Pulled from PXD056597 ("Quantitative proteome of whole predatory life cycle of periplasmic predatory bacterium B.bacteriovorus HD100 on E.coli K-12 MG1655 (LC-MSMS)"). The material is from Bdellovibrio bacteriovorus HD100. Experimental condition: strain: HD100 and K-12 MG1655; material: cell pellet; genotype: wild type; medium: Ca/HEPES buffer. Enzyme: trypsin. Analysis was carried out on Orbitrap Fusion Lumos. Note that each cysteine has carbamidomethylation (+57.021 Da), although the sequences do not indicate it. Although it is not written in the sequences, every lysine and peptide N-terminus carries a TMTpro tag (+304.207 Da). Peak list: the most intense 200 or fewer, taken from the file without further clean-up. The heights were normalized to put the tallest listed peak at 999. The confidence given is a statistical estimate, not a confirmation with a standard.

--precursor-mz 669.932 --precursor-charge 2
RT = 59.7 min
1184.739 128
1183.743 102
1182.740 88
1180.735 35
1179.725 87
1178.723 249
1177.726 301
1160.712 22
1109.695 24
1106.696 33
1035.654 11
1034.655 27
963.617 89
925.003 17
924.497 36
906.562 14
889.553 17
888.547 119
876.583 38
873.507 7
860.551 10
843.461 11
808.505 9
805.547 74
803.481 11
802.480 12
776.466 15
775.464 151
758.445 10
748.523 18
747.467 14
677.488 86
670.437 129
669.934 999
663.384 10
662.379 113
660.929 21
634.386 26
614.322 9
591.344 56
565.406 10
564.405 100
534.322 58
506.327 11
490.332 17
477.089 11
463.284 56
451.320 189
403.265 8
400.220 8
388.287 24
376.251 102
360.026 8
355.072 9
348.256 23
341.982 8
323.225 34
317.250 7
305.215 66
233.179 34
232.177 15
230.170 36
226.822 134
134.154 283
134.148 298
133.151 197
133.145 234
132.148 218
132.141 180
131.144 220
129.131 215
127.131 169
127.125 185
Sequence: ASAGALLK
P(correct): 0.99
Modified residues: only the fixed ones | Elemental formula: C48[13C]14H109N11[15N]4O16 | Bonds covered: 7 of 7 | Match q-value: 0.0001 | Neutral mass: 1337.849 Da
Ions assigned: 127.125: reporter, 127.131: reporter, 129.131: reporter, 131.144: reporter, 132.141: reporter, 132.148: reporter, 133.145: reporter, 133.151: reporter, 134.148: reporter, 134.154: reporter, 305.215: cleaved tag, 348.256: a1+, 376.251: b1+, 451.320: y1+, 463.284: b2+, 506.327: a3+, 534.322: b3+, 564.405: y2+, 565.406: y2+ M+1, 591.344: b4+, 634.386: a5+, 660.929: prec-H2O++, 662.379: b5+, 663.384: b5+ M+1, 669.934: prec++, 670.437: prec++ M+1, 677.488: y3+, 747.467: a6+, 748.523: y4+, 775.464: b6+, 776.466: b6+ M+1, 805.547: y5+, 860.551: a7+, 876.583: y6+, 888.547: b7+, 889.553: b7+ M+1, 963.617: y7+